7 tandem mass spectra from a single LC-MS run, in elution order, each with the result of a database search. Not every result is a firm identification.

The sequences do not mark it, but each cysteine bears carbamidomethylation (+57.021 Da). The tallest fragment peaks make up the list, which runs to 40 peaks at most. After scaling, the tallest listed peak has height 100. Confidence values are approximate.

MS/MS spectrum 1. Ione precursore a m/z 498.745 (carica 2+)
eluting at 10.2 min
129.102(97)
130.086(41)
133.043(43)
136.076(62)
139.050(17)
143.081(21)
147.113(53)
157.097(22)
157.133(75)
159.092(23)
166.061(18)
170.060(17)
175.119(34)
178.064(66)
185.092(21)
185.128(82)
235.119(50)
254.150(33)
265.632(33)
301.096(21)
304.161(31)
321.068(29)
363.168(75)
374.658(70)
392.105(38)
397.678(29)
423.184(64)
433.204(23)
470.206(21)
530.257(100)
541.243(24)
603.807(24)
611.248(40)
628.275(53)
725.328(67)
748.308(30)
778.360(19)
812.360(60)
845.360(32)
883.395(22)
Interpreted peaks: y1-H2O at 129.102, b2 at 185.128, y6++ at 363.168, a2 at 157.133, y6 at 725.328, Imm-Y at 136.076, y7 at 812.360, y5 at 628.275, y1 at 147.113, Imm-C(cam) at 133.043, y1-NH3 at 130.086, y5-NH3 at 611.248, b3-H2O at 254.150, y7-H2O++ at 397.678, y4 at 541.243, y8 at 883.395, internal SP-CO at 157.097, y3 at 470.206, internal SP at 185.092
Ranked matches:
  LASPSACYK - 0.99
Mods: only the fixed ones; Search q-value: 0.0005; Source protein: Inactive protein-arginine deiminase type-6 (PADI6, Q6TGC4); Protein positions: 504-512

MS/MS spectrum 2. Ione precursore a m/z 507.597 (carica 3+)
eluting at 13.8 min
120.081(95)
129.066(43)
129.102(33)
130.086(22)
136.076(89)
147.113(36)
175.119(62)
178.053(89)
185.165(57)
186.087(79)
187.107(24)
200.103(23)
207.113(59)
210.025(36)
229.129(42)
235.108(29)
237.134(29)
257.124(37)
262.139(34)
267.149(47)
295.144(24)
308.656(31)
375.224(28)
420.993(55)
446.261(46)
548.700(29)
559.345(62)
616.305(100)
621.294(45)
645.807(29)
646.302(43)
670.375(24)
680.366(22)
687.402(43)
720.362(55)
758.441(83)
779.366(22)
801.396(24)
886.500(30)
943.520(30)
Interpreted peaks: Imm-F at 120.081, y1 at 175.119, a2 at 185.165, y11-NH3++ at 646.302, y11-H2O++ at 645.807, y6 at 801.396
Ranked matches:
  VLQNGAHEVFNHR - 0.35

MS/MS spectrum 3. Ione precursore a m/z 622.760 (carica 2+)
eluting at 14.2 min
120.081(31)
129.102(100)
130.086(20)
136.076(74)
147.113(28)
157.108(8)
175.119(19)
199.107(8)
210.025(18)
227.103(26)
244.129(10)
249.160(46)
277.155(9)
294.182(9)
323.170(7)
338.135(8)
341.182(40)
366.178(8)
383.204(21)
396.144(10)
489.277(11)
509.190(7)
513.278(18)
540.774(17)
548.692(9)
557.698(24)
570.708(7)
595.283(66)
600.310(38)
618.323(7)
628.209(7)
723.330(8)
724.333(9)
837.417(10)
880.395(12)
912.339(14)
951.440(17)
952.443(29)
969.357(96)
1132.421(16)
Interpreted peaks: b9 at 969.357, Imm-Y at 136.076, y6-H2O at 600.310, y10-NH3++ at 557.698, y1 at 175.119, y5 at 489.277, internal AAT at 244.129, y1-H2O at 157.108, y6 at 618.323
Ranked matches:
  LAPEYEAAATR with an iron(III) ion in place of three protons (+52.911 Da) (unlocalised) - 0.40

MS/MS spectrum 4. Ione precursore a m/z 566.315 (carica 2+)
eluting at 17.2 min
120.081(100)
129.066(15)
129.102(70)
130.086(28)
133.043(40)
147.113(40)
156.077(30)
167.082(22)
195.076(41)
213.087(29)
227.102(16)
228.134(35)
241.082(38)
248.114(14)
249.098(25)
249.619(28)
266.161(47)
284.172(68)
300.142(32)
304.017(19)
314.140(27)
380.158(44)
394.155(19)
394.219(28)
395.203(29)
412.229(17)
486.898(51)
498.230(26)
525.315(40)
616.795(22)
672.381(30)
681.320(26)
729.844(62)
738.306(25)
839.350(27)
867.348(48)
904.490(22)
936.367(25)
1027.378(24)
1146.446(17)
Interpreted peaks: y1-H2O at 129.102, y2 at 284.172, y2-H2O at 266.161, y1 at 147.113, y4 at 525.315, y3-NH3 at 395.203, y1-NH3 at 130.086, y3-H2O at 394.219, y3 at 412.229
Ranked matches:
  ELYSILQHK via the M+1 peak - 0.90
Mods: none

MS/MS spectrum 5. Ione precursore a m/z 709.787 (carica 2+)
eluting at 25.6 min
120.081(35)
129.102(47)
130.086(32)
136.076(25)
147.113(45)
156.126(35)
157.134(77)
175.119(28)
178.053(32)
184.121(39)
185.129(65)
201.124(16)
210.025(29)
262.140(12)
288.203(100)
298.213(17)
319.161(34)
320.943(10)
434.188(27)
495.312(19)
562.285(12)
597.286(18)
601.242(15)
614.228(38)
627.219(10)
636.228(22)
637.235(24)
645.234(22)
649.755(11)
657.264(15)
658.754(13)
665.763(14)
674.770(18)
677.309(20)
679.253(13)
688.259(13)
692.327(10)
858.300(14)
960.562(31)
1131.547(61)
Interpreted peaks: a2 at 157.134, b2 at 185.129, y1-H2O at 129.102, y1 at 147.113, Imm-F at 120.081, y3 at 319.161, y1-NH3 at 130.086, y4 at 434.188, y6 at 677.309, b3 at 298.213, y5 at 562.285, y2 at 262.140
Ranked matches:
  ALLDFEDKDGDK, carrying an iron(III) ion in place of three protons (+52.911 Da) at an undetermined site - 0.90
Source protein: Major vault protein (MVP, Q14764); Protein positions: 125-136

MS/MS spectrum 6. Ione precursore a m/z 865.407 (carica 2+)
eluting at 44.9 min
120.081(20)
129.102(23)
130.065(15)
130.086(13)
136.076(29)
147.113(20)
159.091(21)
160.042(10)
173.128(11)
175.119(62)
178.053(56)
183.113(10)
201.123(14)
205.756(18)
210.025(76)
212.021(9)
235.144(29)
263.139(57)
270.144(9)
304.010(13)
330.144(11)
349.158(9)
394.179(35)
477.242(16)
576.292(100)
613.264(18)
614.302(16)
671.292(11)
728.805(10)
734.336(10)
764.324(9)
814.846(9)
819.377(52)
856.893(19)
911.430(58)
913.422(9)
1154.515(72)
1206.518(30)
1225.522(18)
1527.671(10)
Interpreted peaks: y4 at 576.292, b10 at 1154.515, y1 at 175.119, b8 at 911.430, b2 at 263.139, y6 at 819.377, b3 at 394.179, y10-NH3 at 1206.518, Imm-Y at 136.076, a2 at 235.144, precursor-NH3++ at 856.893, y12++ at 734.336
Ranked matches:
  YVMLPVADQDQCIR + a sodium ion in place of a proton (+21.982 Da) (site open) - 0.40

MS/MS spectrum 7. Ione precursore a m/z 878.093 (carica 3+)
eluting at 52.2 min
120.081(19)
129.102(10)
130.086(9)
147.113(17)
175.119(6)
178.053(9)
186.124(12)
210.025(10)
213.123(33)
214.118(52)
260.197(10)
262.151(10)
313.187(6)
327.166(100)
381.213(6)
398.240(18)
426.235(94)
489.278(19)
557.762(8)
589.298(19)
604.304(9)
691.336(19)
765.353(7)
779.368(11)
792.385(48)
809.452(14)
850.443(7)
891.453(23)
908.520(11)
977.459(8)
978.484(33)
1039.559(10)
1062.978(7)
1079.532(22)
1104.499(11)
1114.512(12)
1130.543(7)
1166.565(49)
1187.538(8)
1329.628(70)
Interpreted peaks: Imm-F at 120.081, y1 at 147.113, b7 at 809.452, y9 at 1114.512, b8 at 908.520, b19-H2O++ at 1104.499, b9 at 1039.559, y2 at 260.197, y1-H2O at 129.102, y1-NH3 at 130.086, y9++ at 557.762, y8 at 977.459, b18++ at 1062.978
Ranked matches:
  LVRPEVDVMCTAFHD[Dehydrated]NEETFLK - 0.15
  LVRPEVDVMCTAFHDNE[Dehydrated]ETFLK - 0.10
  LVRPEVDVMCTAFHDNEE[Dehydrated]TFLK - 0.10
The doubt is over which residue is modified.

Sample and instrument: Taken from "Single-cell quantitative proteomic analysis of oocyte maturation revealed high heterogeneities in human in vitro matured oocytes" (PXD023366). The specimen is from Homo sapiens. Recorded for this sample: material: oocyte (single cell); time: metaphase II; treatment: in vitro maturation. Peptides were generated by digestion with trypsin. Recorded with HCD fragmentation (instrument: Q Exactive HF).